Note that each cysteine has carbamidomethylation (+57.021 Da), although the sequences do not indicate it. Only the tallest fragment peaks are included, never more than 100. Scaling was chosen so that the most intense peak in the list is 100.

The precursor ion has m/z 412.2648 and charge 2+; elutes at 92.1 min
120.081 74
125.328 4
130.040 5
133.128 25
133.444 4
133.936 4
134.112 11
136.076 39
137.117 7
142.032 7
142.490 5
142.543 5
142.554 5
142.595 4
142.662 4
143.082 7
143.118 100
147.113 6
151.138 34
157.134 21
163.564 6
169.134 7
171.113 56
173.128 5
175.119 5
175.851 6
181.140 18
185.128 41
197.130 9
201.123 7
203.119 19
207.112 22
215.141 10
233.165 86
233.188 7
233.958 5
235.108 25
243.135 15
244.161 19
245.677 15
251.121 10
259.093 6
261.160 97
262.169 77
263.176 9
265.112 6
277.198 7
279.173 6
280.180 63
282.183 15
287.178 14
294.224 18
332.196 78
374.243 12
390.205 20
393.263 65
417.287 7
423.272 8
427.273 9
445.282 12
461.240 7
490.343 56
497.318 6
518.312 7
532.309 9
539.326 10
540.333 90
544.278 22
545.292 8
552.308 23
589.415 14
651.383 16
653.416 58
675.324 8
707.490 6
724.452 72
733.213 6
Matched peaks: 120.081 = Imm-F, 133.128 = y1-H2O, 134.112 = y1-NH3, 143.118 = a2, 151.138 = y1, 157.134 = int. AI-CO, 171.113 = b2, 185.128 = int. AI, 215.141 = int. IE-CO, 233.165 = int. IF-CO, 243.135 = int. IE, 261.160 = int. IF, 262.169 = y2-H2O, 280.180 = y2, 332.196 = int. AIF, 374.243 = int. IFI, 393.263 = y3, 445.282 = int. AIFI, 540.333 = y4, 653.416 = y5, 724.452 = y6
Rank 1: VAIFIEK(+4.03)
Match confidence: almost certain, 99%
Mods: a SILAC label on K7 | Error: -0.3 ppm | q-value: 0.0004 | Source protein: Protein RCC2 (RCC2, Q9P258) | Location: 312-318 | Observed mass: 822.515 Da

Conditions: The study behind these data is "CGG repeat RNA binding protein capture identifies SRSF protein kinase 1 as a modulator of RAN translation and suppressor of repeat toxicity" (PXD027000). The sample comes from Homo sapiens. Sample conditions: strain: HEK293T; material: cells; extract: FLAG pull-down of PP7-tagged RNA. Peptides were generated by digestion with trypsin. The spectra come from Orbitrap Fusion, and fragmentation was by HCD.